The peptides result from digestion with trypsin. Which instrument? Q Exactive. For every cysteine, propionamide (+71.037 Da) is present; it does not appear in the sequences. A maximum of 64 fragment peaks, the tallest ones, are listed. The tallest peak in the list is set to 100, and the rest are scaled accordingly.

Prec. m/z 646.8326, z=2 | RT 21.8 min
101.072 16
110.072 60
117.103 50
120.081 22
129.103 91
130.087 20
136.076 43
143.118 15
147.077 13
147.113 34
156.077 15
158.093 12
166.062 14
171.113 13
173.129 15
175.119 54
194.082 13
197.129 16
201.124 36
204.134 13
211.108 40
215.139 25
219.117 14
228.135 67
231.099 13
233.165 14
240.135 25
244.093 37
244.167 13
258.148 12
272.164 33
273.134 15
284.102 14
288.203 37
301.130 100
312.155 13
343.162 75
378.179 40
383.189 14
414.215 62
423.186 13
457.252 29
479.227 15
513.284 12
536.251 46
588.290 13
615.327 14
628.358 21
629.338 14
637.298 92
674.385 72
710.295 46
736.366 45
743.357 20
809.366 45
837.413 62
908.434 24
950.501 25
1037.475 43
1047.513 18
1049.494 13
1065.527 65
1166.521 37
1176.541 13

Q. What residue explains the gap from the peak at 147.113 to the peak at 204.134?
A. The residue matching the gap of 57.021 is glycine (G), residue mass 57.021.

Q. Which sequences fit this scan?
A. VQDLTVTGTCGK 99%

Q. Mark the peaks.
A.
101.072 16 Imm-Q
110.072 60 unknown
117.103 50 unknown
120.081 22 unknown
129.103 91 y1-H2O+
130.087 20 y1-NH3+
136.076 43 unknown
143.118 15 unknown
147.077 13 unknown
147.113 34 y1+
156.077 15 unknown
158.093 12 unknown
166.062 14 unknown
171.113 13 unknown
173.129 15 unknown
175.119 54 unknown
194.082 13 unknown
197.129 16 unknown
201.124 36 unknown
204.134 13 y2+
211.108 40 b2-NH3+
215.139 25 unknown
219.117 14 unknown
228.135 67 b2+
231.099 13 unknown
233.165 14 unknown
240.135 25 unknown
244.093 37 unknown
244.167 13 unknown
258.148 12 unknown
272.164 33 unknown
273.134 15 unknown
284.102 14 unknown
288.203 37 unknown
301.130 100 unknown
312.155 13 unknown
343.162 75 b3+
378.179 40 y3+
383.189 14 unknown
414.215 62 unknown
423.186 13 unknown
457.252 29 unknown
479.227 15 y4+
513.284 12 unknown
536.251 46 y5+
588.290 13 y11-H2O++
615.327 14 unknown
628.358 21 unknown
629.338 14 unknown
637.298 92 y6+
674.385 72 unknown
710.295 46 unknown
736.366 45 y7+
743.357 20 unknown
809.366 45 unknown
837.413 62 y8+
908.434 24 unknown
950.501 25 y9+
1037.475 43 unknown
1047.513 18 y10-H2O+
1049.494 13 unknown
1065.527 65 y10+
1166.521 37 unknown
1176.541 13 unknown

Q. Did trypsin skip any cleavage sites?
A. No, none.

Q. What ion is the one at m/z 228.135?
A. It is b2+ at m/z 228.135: the first 2 residues (VQ), charge 1+.

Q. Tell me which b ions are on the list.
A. b2 and b3.

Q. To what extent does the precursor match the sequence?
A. Calc. m/z 646.8294, error +5.0 ppm.